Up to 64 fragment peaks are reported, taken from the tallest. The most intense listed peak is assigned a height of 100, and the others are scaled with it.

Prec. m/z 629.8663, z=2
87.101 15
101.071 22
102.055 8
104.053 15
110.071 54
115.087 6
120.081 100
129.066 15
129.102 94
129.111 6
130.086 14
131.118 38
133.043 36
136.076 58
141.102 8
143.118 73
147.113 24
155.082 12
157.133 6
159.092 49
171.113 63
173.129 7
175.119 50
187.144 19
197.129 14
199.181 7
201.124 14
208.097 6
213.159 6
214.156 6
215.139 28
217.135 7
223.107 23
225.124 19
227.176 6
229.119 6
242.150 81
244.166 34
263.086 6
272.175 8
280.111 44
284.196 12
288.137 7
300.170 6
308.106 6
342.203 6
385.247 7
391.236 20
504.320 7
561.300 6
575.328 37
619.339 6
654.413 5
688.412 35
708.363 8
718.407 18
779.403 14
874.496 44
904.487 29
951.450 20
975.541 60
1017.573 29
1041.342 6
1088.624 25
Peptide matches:
1) AVITWLWLTR [very strong, 99%]
Molecular formula: C62H95N15O13 | Theoretical neutral mass: 1257.7234 Da | Precursor error: -4.2 ppm | Matched intensity: 30% | Backbone bonds with an ion: 6 of 9 | Organism: Nematostella vectensis | Observed mass: 1257.718 Da
Interpreted peaks: a2 143.118 | imm. W 159.092 | b2 171.113 | y1 175.119 | b3 284.196 | b4 385.247 | y4 575.328 | y5 688.412 | y6 874.496 | y7 975.541 | y8 1088.624

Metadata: The material is from Nematostella vectensis. Enzyme: trypsin. Which instrument and fragmentation? Q Exactive and HCD.